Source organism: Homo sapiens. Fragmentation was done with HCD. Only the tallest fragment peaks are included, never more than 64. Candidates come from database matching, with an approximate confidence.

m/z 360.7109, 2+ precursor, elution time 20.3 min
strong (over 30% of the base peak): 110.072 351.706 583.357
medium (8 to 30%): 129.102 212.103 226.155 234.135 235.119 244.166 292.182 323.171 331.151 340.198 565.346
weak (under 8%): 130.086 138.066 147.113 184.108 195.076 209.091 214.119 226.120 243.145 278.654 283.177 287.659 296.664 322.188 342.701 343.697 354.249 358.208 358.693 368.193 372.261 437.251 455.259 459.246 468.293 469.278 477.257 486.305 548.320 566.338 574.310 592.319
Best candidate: HPNKPK, 99%
Elemental formula: C32H53N11O8 | Calculated mass: 719.4079 Da | Precursor error: -0.8 ppm | Matched intensity: 83%
Assignments: 147.113 -> y1 | 244.166 -> y2 | 372.261 -> y3 | 486.305 -> y4 | 583.357 -> y5 | 292.182 -> y5++ | 235.119 -> b2 | 477.257 -> b4 | 574.310 -> b5 | 287.659 -> b5++ | 129.102 -> y1-H2O | 130.086 -> y1-NH3 | 226.155 -> y2-H2O | 354.249 -> y3-H2O | 468.293 -> y4-H2O | 469.278 -> y4-NH3 | 331.151 -> b3-H2O | 459.246 -> b4-H2O | 278.654 -> b5-H2O++ | 351.706 -> precursor-H2O++ | 184.108 -> internal PN-CO | 212.103 -> internal PN | 243.145 -> internal NK | 340.198 -> internal PNK | 437.251 -> internal PNKP | 110.072 -> imm. H